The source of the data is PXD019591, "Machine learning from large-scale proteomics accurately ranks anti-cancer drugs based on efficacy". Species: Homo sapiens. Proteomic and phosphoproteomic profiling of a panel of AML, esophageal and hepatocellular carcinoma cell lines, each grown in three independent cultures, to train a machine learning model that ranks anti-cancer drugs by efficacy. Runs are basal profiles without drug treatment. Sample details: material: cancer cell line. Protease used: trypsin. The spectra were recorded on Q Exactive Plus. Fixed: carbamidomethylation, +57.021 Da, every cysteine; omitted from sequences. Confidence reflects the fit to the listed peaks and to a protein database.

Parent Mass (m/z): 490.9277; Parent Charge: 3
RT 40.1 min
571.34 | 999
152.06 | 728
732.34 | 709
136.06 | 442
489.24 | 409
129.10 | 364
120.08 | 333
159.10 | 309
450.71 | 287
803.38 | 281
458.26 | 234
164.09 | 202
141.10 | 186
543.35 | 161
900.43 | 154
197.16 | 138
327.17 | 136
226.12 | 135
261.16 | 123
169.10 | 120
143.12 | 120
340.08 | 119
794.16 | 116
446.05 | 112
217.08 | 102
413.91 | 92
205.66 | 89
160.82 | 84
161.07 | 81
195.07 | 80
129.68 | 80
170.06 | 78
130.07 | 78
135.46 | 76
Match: KSELLPAGWNNNK
Probability: 99%
Molecular formula: C65H103N19O20
Mass error: -1.0 ppm
Bond coverage: 6 of 12
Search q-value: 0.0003
Organism: Homo sapiens
Neutral mass: 1469.761 Da
Order taken from the database: K1-L4, G8-W9, N12-K13
Fragment assignments:
571.34 | 999 "b(5)"
152.06 | 728 "?"
732.34 | 709 "y(6)"
136.06 | 442 "?"
489.24 | 409 "y(4)"
129.10 | 364 "y(1)-H2O"
120.08 | 333 "?"
159.10 | 309 "?"
450.71 | 287 "y(8) 2+"
803.38 | 281 "y(7)"
458.26 | 234 "b(4)"
164.09 | 202 "?"
141.10 | 186 "PA-CO internal"
543.35 | 161 "a(5)"
900.43 | 154 "y(8)"
197.16 | 138 "?"
327.17 | 136 "b(3)-H2O"
226.12 | 135 "PAG internal"
261.16 | 123 "y(2)"
169.10 | 120 "PA internal"
143.12 | 120 "?"
340.08 | 119 "?"
794.16 | 116 "?"
446.05 | 112 "?"
217.08 | 102 "SE internal"
413.91 | 92 "?"
205.66 | 89 "?"
160.82 | 84 "?"
161.07 | 81 "?"
195.07 | 80 "?"
129.68 | 80 "?"
170.06 | 78 "?"
130.07 | 78 "?"
135.46 | 76 "?"